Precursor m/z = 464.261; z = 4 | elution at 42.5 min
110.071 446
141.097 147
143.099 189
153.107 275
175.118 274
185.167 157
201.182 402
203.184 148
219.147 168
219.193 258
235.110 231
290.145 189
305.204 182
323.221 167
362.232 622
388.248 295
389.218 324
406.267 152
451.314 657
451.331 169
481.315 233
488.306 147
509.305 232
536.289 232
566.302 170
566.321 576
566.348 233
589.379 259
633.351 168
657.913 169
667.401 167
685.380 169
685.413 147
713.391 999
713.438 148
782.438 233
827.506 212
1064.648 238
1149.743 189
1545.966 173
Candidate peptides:
* [iTRAQ8plex]-GFGFIVFDSEK[iTRAQ8plex]: secure
Modified residues: an iTRAQ 8-plex tag on the N-terminus and an iTRAQ 8-plex tag on K11; Formula: C74[13C]14H132N18[15N]2O23; Theoretical neutral mass: 1853.0185 Da; Share of listed intensity explained: 33%; Backbone bonds with an ion: 6 of 10; Observed mass: 1853.015 Da; Order not shown by the fragments: I5-D8, S9-E10
Ion assignments: 451.314 [y(1)], 667.401 [y(3)], 362.232 [b(1)], 509.305 [b(2)], 566.321 [b(3)], 713.391 [b(4)], 481.315 [a(2)]

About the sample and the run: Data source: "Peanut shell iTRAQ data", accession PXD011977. The sample derives from Arachis hypogaea. Experimental condition: run type: fraction series; material: shell; extract: high-pH reversed-phase peptide fraction; itraq channels: mixed treatment conditions. The digestion used trypsin. Spectra from TripleTOF 5600.